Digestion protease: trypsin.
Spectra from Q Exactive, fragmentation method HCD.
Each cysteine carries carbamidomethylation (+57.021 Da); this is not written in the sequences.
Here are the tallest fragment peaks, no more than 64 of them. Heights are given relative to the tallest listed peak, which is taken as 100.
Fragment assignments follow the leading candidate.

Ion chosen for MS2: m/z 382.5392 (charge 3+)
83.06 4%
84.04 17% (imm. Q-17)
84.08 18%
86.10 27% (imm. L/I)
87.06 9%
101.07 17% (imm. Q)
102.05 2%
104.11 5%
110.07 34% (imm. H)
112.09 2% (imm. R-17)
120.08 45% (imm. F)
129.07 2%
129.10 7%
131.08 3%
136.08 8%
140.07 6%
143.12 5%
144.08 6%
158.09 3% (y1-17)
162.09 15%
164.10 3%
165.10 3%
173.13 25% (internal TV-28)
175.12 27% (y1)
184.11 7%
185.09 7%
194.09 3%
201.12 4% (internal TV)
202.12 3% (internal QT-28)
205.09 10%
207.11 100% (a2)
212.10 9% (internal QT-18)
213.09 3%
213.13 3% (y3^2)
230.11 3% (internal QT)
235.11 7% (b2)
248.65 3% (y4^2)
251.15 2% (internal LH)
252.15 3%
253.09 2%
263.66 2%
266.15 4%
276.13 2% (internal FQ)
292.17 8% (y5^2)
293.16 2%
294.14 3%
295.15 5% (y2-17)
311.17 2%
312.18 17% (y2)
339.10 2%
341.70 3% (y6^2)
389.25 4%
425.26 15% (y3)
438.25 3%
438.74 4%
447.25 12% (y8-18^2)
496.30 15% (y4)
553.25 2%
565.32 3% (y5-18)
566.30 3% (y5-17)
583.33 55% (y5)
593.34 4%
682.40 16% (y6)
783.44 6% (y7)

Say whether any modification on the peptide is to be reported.
No, nothing to report.

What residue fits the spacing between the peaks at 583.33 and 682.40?
Observed difference: 99.07. Matching residue: valine (V). Residue mass: 99.07.

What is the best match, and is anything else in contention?
SFQTVSALHR
Certainty: 0.99

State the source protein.
Myosin-6 (Myh6, Q02566), residues 645 to 654 (not unique: other genes encoding it, 1).

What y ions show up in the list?
y1, y2, y3, y4, y5, y6 and y7.

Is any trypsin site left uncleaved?
Zero.

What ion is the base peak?
At m/z 207.11 the ion is a2, which denotes the first 2 residues (SF), charge 1+, minus CO.